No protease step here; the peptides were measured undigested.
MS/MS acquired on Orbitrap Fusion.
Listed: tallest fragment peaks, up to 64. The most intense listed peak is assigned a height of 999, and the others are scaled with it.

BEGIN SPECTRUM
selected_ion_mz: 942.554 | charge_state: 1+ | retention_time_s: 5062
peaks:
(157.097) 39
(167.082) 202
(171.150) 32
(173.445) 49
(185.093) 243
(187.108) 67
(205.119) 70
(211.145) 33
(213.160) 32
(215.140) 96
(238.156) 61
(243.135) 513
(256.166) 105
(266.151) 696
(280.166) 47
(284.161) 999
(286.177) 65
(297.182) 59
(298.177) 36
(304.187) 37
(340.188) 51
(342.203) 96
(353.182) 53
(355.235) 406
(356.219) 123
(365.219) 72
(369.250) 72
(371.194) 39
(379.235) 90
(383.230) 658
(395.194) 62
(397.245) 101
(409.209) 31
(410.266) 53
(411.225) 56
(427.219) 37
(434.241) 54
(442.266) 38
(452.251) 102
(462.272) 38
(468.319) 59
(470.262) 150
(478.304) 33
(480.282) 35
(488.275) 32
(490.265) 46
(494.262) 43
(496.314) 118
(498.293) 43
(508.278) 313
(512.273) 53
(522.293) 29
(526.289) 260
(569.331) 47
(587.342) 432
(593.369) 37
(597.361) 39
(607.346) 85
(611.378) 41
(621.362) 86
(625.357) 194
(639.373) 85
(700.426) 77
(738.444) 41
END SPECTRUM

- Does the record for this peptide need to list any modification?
  No modifications to list.

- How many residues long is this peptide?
  9 residues in total.

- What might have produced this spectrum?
  #1 IEIPSVVSV [very high]

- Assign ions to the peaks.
  y2-H2O 187.108 | y2 205.119 | a2 215.140 | b2 243.135 | internal-PSV-H2O 266.151 | internal-IPS-H2O 280.166 | internal-PSV 284.161 | y3-H2O 286.177 | internal-IPS 298.177 | y3 304.187 | internal-EIP 340.188 | b3 356.219 | internal-PSVV 383.230 | internal-IPSV 397.245 | internal-EIPS 427.219 | internal-PSVVS 470.262 | b5-H2O 522.293 | y6-H2O 569.331 | y6 587.342 | a6 611.378 | b6-H2O 621.362 | b6 639.373 | y7 700.426 | b7 738.444

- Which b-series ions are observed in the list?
  b2, b3, b6 and b7.

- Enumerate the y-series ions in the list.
  y2, y3, y6 and y7.

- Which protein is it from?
  Zinc finger and BTB domain-containing protein 20 (ZBTB20, Q9HC78), residues 140 to 148.